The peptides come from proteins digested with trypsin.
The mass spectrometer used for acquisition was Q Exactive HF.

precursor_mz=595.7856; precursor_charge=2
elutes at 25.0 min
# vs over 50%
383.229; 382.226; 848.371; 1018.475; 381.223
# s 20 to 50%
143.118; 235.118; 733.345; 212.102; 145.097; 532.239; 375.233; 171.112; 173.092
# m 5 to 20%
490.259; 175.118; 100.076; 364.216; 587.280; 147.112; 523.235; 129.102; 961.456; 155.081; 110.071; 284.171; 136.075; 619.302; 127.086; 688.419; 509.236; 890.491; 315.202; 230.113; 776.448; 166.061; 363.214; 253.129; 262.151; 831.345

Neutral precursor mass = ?
1189.557 Da. Working: subtract the proton mass 1.00728 from the m/z, then multiply by 2.

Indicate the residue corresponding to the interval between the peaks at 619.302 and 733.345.
A difference of 114.043 is observed; it matches asparagine (N), residue mass 114.043.

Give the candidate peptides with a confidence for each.
ATGLDNEDLSR
P(correct): 0.99

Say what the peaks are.
848.37 = y7, 1018.48 = y9, 733.35 = y6, 212.10 = b3-H2O, 145.10 = a2, 375.23 = y3, 173.09 = b2, 490.26 = y4, 175.12 = y1, 961.46 = y8, 155.08 = b2-H2O, 619.30 = y5, 230.11 = b3, 262.15 = y2, 831.35 = y7-NH3

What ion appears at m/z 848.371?
The peak at m/z 848.371 comes from y7, that is, the last 7 residues (DNEDLSR), charge 1+.

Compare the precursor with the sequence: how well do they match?
The expected m/z is 595.7860, making the error -0.7 ppm.